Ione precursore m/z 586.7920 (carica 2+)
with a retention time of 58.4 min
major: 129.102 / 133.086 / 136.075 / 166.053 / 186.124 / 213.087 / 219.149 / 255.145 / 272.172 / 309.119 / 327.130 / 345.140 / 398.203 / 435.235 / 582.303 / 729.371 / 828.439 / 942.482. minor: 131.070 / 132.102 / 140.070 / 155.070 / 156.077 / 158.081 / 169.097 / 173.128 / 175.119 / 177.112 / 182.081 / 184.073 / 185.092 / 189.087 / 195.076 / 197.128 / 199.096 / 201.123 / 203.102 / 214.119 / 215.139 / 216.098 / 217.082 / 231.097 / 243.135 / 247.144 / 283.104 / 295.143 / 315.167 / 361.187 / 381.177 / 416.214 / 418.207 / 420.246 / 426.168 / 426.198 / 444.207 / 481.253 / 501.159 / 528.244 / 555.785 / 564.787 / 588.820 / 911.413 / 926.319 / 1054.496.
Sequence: ETNVFFYPR
How sure: confident
PTMs: none
Molecular formula: C56H77N13O15
Precursor mass error: +2.8 ppm
Share of listed intensity explained: 62%
Bonds covered: 7 of 8
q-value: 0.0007
Protein: Protein transport protein Sec24C (SEC24C, P53992)
Position in protein: 942-950
Observed mass: 1171.569 Da
Order not fixed by the main ion series: E1-T2
Explained peaks: 175.12 is y1, 272.17 is y2, 435.24 is y3, 582.30 is y4, 729.37 is y5, 828.44 is y6, 942.48 is y7, 231.10 is b2, 345.14 is b3, 444.21 is b4, 255.15 is y2-NH3, 418.21 is y3-NH3, 213.09 is b2-H2O, 327.13 is b3-H2O, 426.20 is b4-H2O, 203.10 is a2, 416.21 is a4, 186.12 is int NV-CO, 214.12 is int NV, 216.10 is int TN, 219.15 is int VF-CO, 247.14 is int VF, 295.14 is int FF, 315.17 is int TNV, 361.19 is int NVF, 136.08 is immonium Y

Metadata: The origin of the sample is Homo sapiens. Conditions of this sample: strain: LP-1; material: cell line MHC class I immunopeptides; extract: 50% acetonitrile C18 elution. No protease was used to prepare these peptides. Mass spectrometer: Q Exactive. Fragmentation method: HCD.